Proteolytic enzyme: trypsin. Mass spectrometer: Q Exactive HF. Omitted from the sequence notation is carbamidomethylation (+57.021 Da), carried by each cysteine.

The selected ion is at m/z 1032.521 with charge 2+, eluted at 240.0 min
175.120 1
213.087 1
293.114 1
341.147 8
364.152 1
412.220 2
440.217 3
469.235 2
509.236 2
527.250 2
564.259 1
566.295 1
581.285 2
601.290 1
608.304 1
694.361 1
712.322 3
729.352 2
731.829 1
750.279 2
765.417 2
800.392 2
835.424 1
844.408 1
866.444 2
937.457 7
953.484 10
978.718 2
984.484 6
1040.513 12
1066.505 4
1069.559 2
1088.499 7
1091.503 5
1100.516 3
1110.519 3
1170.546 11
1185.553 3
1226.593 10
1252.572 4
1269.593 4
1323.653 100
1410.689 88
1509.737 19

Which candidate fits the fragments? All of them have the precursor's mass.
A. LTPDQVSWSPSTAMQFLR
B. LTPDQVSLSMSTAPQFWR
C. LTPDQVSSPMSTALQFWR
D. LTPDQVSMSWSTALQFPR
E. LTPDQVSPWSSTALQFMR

Option E, LTPDQVSPWSSTALQFMR.

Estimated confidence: 99%
Identified fragments:
- 175.120: y1
- 213.087: internal-PD
- 341.147: internal-PDQ
- 412.220: internal-QVSP
- 564.259: y4-NH3
- 581.285: y4
- 694.361: y5
- 765.417: y6
- 866.444: y7
- 953.484: y8
- 1040.513: y9
- 1226.593: y10
- 1323.653: y11
- 1410.689: y12
- 1509.737: y13